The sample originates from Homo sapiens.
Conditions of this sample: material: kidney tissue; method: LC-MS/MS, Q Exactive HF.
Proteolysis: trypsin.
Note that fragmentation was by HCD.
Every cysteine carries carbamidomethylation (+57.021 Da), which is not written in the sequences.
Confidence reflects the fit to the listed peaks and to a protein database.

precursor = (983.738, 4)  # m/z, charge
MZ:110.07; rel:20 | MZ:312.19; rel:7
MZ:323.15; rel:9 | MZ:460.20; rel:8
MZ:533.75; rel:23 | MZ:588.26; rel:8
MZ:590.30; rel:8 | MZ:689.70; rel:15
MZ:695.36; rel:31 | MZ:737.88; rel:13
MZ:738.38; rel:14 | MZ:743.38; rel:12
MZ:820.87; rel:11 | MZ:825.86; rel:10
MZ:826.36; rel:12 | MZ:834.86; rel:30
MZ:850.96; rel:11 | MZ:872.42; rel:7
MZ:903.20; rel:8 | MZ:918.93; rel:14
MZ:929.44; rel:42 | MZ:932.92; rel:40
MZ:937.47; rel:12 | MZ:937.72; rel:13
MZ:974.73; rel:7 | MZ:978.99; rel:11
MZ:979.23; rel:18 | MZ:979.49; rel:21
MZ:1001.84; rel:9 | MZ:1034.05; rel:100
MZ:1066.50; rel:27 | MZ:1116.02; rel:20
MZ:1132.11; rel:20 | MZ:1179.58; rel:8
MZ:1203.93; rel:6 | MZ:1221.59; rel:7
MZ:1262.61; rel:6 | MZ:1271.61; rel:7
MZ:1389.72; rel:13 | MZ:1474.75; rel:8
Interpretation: GQHHQQQQAAGGSESHPVPPTAPLTPLLHGEGASQQPR picked at isotope +1
Estimated probability: 0.90
Calculated mass: 3929.9270 Da
Backbone bonds with an ion: 12 of 37
Source protein: 7SK snRNA methylphosphate capping enzyme (MEPCE, Q7L2J0)
Species: Homo sapiens
Order not shown by the fragments: G1-H3, Q6-H16, P17-V18, P19-A22, P23-T25, P26-L27, G32-R38
Annotated peaks:
110.07: imm(H)
312.19: internal-PLT
323.15: b3
460.20: b4
533.75: y10^2+
588.26: b5
590.30: y11^2+
689.70: y20^3+
695.36: y13^2+
743.38: y7
825.86: b16-H2O^2+
826.36: b16-H2O^2+ M+1
834.86: b16^2+
850.96: y16^2+
872.42: y8
929.44: y9
932.92: b18^2+
978.99: prec-H2O^4+
979.23: prec-NH3^4+
979.49: prec-NH3^4+ M+1
1034.05: y20^2+
1066.50: y10
1116.02: b22^2+
1132.11: y22^2+
1179.58: y11
1262.61: b25-H2O^2+
1271.61: b25^2+
1389.72: y13